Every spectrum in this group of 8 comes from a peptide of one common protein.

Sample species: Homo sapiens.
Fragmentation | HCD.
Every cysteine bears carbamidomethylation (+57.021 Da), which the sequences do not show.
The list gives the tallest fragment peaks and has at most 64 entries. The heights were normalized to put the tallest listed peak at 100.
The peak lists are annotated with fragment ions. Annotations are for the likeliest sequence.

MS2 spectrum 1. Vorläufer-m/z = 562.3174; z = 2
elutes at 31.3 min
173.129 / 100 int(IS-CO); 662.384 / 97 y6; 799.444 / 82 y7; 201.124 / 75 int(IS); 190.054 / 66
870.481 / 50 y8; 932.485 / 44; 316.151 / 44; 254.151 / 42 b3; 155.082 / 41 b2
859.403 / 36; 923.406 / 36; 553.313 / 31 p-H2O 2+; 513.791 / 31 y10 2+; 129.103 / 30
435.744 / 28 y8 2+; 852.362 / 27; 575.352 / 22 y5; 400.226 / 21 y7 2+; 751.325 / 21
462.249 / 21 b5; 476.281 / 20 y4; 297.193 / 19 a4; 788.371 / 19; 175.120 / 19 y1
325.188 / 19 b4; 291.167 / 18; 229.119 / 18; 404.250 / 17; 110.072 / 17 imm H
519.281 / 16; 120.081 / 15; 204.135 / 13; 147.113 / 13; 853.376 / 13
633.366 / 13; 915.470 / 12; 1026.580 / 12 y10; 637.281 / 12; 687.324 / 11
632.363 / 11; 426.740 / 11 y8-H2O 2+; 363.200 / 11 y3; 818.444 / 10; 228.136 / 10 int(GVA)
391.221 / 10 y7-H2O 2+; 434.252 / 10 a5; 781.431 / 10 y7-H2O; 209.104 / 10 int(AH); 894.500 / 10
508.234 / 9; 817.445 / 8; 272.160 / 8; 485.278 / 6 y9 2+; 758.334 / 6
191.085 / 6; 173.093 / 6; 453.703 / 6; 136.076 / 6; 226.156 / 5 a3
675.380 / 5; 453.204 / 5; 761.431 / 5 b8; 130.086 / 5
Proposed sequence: PGVAHSVISTR - 0.99

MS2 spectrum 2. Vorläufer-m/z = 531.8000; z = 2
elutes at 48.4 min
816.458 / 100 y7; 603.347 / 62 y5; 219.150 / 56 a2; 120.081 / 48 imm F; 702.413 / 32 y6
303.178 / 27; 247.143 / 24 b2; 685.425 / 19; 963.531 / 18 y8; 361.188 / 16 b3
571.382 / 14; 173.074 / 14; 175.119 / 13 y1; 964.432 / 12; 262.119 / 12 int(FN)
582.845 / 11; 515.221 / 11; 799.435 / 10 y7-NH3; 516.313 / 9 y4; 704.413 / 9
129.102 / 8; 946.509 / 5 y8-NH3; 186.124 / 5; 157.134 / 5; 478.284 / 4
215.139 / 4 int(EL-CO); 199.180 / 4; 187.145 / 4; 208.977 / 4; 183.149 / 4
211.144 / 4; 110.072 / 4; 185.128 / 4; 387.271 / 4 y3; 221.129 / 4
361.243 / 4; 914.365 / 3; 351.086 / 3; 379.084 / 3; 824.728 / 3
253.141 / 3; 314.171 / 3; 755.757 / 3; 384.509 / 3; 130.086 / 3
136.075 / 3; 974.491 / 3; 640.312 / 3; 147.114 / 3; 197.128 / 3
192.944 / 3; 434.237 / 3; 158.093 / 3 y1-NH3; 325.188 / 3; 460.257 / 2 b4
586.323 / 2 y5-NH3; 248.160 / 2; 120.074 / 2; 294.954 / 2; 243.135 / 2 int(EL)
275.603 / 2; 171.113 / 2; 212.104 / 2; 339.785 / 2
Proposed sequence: VFNVSELVR - 0.90

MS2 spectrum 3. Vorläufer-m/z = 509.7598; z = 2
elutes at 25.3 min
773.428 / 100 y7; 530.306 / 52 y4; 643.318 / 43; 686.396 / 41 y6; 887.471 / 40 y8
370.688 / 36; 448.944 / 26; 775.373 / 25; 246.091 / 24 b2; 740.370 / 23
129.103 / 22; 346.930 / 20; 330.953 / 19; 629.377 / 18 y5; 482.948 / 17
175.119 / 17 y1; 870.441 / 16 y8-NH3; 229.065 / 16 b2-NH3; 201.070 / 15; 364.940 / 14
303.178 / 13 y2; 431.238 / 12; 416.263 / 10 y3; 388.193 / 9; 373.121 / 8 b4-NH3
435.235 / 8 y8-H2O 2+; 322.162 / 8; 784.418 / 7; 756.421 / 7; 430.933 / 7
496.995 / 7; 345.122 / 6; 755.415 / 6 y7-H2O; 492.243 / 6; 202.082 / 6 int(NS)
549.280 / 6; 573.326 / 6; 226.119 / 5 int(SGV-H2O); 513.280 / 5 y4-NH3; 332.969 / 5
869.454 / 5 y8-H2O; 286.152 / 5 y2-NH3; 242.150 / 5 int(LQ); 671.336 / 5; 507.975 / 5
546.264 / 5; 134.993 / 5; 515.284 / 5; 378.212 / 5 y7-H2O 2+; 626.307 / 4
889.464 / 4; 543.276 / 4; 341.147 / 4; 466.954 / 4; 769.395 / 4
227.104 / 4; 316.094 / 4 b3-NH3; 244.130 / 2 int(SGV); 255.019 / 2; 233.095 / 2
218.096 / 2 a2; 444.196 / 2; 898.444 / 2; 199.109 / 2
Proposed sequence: MNSGVNLQR - 0.99

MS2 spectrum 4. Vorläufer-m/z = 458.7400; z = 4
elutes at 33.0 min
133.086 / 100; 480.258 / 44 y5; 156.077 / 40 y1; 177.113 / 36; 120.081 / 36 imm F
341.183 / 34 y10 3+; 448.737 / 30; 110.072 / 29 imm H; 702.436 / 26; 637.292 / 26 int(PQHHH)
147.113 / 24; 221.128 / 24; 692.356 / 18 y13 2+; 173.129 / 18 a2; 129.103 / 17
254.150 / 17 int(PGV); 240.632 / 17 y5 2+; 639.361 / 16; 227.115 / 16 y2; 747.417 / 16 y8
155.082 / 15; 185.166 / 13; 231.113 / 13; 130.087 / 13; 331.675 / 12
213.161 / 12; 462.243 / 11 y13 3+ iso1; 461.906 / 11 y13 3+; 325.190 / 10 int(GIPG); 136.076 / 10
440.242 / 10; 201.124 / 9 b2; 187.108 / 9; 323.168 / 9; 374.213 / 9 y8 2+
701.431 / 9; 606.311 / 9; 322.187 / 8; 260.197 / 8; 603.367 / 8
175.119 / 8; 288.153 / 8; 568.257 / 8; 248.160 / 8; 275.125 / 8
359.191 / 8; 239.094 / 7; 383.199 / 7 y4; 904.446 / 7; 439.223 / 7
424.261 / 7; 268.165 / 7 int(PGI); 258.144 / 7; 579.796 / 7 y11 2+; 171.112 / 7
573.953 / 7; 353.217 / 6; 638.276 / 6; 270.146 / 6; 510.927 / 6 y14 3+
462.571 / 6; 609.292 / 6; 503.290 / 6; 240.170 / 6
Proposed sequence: LSTFPQHHHPGIPGVAH - 0.99

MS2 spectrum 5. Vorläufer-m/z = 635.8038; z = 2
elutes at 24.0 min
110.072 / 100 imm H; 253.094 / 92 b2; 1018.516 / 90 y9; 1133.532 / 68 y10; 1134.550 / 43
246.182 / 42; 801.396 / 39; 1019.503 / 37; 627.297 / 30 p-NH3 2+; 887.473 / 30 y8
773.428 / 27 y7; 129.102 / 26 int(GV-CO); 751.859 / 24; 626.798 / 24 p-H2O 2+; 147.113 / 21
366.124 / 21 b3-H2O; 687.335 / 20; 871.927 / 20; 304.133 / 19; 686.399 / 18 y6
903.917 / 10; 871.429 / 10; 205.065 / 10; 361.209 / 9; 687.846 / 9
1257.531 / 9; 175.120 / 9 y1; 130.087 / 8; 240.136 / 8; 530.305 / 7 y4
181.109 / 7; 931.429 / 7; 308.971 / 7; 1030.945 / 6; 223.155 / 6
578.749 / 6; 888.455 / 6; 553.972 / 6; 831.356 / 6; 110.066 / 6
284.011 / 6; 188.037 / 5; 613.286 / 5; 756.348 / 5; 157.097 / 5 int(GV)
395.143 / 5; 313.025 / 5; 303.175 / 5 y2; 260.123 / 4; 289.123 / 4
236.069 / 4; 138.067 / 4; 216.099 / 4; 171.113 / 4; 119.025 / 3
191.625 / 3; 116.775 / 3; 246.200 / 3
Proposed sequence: HDMNSGVNLQR - 0.99

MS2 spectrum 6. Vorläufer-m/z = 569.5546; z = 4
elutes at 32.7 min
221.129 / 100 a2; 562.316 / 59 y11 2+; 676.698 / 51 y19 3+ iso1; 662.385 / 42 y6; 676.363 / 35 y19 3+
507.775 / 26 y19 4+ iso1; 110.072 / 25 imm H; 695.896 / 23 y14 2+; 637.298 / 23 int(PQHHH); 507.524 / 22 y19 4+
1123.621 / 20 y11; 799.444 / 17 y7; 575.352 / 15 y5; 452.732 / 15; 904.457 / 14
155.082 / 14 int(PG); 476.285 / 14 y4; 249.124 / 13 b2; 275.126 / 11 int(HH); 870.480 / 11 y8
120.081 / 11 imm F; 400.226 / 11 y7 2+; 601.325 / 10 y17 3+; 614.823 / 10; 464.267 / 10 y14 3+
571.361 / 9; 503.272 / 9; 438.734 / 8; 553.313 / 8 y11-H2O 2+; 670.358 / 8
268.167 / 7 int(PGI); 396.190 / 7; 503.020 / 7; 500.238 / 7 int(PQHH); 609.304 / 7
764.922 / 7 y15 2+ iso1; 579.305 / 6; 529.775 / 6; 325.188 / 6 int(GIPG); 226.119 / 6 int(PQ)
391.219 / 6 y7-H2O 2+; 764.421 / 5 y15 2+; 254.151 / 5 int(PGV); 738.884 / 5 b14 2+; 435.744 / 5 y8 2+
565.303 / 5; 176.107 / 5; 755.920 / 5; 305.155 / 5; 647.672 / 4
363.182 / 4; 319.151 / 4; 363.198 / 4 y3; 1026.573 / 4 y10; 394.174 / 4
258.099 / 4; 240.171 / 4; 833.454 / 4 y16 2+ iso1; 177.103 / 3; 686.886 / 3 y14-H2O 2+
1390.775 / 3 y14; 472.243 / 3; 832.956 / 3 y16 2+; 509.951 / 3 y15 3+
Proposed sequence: TFPQHHHPGIPGVAHSVISTR - 0.99

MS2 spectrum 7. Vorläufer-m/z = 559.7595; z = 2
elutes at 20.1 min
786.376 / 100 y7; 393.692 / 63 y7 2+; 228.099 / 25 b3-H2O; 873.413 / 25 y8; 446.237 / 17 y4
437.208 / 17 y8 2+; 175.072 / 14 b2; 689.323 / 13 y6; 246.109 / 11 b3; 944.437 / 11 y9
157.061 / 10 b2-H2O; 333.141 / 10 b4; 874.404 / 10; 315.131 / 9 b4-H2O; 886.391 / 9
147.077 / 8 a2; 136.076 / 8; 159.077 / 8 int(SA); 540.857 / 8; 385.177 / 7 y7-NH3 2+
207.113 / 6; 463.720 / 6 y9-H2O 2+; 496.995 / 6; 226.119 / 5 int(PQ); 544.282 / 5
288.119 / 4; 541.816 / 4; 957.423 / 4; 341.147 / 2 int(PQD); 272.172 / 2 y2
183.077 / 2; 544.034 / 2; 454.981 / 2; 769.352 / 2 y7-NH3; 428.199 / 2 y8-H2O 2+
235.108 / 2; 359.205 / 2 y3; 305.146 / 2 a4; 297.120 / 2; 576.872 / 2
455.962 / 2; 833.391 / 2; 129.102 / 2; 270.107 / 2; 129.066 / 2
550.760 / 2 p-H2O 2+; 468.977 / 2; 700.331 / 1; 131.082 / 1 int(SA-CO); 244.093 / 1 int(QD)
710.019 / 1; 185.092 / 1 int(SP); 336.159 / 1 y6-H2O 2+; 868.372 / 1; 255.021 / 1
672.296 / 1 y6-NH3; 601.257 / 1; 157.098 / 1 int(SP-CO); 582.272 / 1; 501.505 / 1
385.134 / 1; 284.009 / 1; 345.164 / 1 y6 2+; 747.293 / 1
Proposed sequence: SSASPQDSSPR - 0.99

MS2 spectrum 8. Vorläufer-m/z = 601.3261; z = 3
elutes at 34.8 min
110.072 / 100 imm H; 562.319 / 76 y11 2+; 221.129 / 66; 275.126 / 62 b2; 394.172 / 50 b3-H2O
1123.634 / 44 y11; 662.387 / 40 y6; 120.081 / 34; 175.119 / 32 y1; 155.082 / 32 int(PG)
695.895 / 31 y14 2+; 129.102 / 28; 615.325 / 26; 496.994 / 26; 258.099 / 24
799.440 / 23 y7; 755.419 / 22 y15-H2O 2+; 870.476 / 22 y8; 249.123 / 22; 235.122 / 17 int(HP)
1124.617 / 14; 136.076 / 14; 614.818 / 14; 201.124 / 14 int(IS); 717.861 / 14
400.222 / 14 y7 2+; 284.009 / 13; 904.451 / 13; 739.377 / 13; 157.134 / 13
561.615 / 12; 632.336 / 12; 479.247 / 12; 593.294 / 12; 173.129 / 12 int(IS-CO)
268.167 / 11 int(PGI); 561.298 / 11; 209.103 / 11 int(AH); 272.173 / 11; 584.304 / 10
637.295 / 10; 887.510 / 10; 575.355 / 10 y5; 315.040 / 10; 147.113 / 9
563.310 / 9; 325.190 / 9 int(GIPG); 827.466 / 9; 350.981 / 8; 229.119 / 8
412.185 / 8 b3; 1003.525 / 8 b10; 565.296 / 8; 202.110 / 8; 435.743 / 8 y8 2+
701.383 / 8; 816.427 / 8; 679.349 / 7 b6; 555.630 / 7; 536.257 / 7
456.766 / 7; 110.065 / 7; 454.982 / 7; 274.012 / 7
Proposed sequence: HHHPGIPGVAHSVISTR - 0.99

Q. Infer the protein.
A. Nuclear factor 1 B-type (NFIB, O00712).

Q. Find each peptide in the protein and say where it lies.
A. VFNVSELVR (217-225), HDMNSGVNLQR (251-261), MNSGVNLQR (253-261), SSASPQDSSPR (325-335), LSTFPQHHHPGIPGVAH (336-352), TFPQHHHPGIPGVAHSVISTR (338-358), HHHPGIPGVAHSVISTR (342-358), PGVAHSVISTR (348-358).

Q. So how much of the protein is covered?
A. 13% coverage, from 54 of 420 residues.